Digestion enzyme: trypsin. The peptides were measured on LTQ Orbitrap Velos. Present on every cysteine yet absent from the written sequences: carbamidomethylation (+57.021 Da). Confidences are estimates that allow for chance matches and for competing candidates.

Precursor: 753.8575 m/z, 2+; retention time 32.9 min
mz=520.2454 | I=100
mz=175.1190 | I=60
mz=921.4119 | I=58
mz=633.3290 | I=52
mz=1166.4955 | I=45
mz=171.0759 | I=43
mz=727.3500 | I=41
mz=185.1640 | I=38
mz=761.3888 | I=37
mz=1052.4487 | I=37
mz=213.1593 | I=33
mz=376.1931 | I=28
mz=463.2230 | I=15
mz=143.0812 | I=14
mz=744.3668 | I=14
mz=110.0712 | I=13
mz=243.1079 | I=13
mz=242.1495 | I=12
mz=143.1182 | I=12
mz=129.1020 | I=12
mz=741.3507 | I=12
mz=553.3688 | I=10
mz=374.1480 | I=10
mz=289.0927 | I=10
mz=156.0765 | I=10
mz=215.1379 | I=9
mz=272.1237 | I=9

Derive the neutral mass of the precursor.
Taking the proton mass 1.00728 off the m/z and then multiplying by 2 gives 1505.700 Da.

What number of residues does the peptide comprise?
The peptide is 13 residues long.

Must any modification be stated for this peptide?
Negative.

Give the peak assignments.
  175.1190 y1
  376.1931 y3
  463.2230 y4
  520.2454 y5
  633.3290 y6
  761.3888 y7
  921.4119 y8
  1052.4487 y9
  1166.4955 y10
  213.1593 b2
  744.3668 y7-NH3
  185.1640 a2
  242.1495 int LQ
  243.1079 int QN
  289.0927 int CQ
  374.1480 int QNM

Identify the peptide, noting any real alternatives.
#1 VLQNMCQIGSSNR, probability 0.99

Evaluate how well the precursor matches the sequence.
Against the calculated m/z of 753.8612, the error is -4.9 ppm.

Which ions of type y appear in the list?
y1, y3, y4, y5, y6, y7, y8, y9 and y10.